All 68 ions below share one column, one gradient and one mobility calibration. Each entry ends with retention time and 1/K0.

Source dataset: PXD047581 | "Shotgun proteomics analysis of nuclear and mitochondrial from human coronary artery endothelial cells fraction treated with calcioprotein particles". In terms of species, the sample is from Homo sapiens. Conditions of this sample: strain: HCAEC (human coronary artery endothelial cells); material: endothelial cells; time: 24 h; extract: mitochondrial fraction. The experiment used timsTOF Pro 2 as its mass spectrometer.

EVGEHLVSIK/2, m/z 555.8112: 16.0 min, 1/K0 0.878
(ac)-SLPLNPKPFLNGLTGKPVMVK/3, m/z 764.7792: 47.0 min, 1/K0 0.942
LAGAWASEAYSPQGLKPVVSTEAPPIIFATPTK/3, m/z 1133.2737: 47.5 min, 1/K0 1.117
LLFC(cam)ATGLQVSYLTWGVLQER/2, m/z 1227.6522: 52.6 min, 1/K0 1.307
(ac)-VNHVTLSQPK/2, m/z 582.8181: 16.9 min, 1/K0 0.879
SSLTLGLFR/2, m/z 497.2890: 37.1 min, 1/K0 0.836
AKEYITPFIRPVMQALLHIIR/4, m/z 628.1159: 51.8 min, 1/K0 0.910
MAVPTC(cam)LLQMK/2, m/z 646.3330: 38.3 min, 1/K0 0.957
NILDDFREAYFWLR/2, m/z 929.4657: 52.1 min, 1/K0 1.139
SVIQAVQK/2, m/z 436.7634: 11.5 min, 1/K0 0.772
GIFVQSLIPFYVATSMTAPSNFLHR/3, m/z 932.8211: 52.9 min, 1/K0 1.030
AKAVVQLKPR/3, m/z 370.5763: 8.4 min, 1/K0 0.710
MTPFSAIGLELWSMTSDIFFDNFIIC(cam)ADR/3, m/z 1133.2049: 54.7 min, 1/K0 1.140
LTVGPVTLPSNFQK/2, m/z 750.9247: 41.4 min, 1/K0 1.011
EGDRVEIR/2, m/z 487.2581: 8.3 min, 1/K0 0.809
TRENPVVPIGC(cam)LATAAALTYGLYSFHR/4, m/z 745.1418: 50.6 min, 1/K0 1.030
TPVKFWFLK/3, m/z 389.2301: 37.2 min, 1/K0 0.741
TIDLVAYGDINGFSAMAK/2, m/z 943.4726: 45.7 min, 1/K0 1.233
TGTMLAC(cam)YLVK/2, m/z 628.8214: 32.8 min, 1/K0 0.940
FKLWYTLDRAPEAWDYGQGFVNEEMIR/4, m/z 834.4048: 48.2 min, 1/K0 0.908
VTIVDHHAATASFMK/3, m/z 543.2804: 17.7 min, 1/K0 0.892
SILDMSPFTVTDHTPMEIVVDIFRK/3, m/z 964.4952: 53.3 min, 1/K0 1.051
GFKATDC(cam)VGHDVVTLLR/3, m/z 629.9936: 31.7 min, 1/K0 0.847
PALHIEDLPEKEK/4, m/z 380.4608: 17.3 min, 1/K0 0.755
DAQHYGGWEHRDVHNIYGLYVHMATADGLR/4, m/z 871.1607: 36.2 min, 1/K0 1.036
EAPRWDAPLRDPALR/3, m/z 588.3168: 25.9 min, 1/K0 0.834
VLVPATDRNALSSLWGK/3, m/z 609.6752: 38.3 min, 1/K0 0.824
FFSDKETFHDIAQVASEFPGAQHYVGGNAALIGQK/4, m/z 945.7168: 45.8 min, 1/K0 1.132
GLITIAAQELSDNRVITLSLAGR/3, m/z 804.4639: 49.7 min, 1/K0 1.063
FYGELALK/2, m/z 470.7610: 26.5 min, 1/K0 0.824
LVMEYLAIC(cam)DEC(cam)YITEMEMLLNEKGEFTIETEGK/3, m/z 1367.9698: 53.5 min, 1/K0 1.217
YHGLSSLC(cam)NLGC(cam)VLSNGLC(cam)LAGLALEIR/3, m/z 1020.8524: 53.6 min, 1/K0 1.075
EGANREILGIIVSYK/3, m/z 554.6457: 37.1 min, 1/K0 0.822
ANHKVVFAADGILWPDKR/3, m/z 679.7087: 27.9 min, 1/K0 0.979
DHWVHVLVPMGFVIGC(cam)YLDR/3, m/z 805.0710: 51.0 min, 1/K0 0.932
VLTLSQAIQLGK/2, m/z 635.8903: 37.0 min, 1/K0 0.968
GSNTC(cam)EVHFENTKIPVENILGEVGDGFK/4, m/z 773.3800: 44.6 min, 1/K0 0.854
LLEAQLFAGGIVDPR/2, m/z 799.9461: 44.8 min, 1/K0 1.100
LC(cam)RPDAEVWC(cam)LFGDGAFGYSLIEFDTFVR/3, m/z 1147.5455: 53.9 min, 1/K0 1.091
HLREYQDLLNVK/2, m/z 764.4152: 22.6 min, 1/K0 1.064
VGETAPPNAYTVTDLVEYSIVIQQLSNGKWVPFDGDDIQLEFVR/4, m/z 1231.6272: 54.2 min, 1/K0 1.203
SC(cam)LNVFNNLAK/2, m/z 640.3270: 31.2 min, 1/K0 0.959
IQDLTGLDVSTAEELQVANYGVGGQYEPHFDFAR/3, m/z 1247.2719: 48.8 min, 1/K0 1.147
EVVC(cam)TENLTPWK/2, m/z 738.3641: 31.0 min, 1/K0 1.000
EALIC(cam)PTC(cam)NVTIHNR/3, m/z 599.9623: 21.4 min, 1/K0 0.863
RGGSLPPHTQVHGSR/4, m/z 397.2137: 7.3 min, 1/K0 0.767
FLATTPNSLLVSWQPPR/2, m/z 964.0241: 46.8 min, 1/K0 1.161
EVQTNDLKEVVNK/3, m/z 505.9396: 15.7 min, 1/K0 0.782
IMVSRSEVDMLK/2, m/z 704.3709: 23.1 min, 1/K0 1.027
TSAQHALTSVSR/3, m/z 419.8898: 8.9 min, 1/K0 0.729
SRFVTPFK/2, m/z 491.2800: 16.0 min, 1/K0 0.820
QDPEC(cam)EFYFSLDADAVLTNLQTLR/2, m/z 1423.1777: 52.9 min, 1/K0 1.405
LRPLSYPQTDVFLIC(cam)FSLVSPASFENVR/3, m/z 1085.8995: 52.3 min, 1/K0 1.105
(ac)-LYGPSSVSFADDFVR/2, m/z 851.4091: 49.8 min, 1/K0 1.072
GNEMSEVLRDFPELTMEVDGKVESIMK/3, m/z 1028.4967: 51.3 min, 1/K0 1.200
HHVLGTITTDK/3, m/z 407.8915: 9.2 min, 1/K0 0.726
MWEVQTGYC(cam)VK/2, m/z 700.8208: 27.1 min, 1/K0 0.962
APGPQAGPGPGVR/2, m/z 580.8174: 10.5 min, 1/K0 0.873
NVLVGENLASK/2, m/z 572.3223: 19.6 min, 1/K0 0.878
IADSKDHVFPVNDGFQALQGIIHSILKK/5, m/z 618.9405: 51.2 min, 1/K0 0.873
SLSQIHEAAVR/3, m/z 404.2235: 11.4 min, 1/K0 0.774
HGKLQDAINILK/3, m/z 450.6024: 22.9 min, 1/K0 0.788
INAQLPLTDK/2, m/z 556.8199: 23.7 min, 1/K0 0.867
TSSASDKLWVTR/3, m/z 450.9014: 15.3 min, 1/K0 0.760
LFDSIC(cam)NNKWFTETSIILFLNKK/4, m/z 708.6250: 50.8 min, 1/K0 0.942
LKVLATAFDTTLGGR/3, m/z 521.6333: 34.1 min, 1/K0 0.793
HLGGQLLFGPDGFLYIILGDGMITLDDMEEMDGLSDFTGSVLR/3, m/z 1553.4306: 54.6 min, 1/K0 1.309
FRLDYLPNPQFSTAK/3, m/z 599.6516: 36.8 min, 1/K0 0.803